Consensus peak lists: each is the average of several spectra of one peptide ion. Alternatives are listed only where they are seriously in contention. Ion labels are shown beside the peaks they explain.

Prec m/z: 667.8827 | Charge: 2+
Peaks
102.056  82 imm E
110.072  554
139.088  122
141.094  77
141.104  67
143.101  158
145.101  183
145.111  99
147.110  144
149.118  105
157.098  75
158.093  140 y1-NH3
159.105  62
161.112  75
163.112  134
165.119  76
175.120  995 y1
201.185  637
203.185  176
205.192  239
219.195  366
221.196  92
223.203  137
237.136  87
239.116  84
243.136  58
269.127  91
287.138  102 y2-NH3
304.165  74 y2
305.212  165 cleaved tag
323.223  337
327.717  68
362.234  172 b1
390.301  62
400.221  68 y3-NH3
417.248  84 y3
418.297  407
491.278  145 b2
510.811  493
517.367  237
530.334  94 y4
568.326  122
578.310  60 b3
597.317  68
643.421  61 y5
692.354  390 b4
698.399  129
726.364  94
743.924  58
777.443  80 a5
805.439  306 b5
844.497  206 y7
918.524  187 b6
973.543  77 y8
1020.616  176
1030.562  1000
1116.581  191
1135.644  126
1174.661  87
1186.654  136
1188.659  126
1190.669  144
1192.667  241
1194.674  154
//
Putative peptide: [+304.2054]-GESNILLER
Reliability: 0.99
Chemical formula: C50[13C]7H99N16[15N]O19 | Organism: Escherichia coli

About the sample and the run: The material is from Escherichia coli. Fragmentation technique: HCD.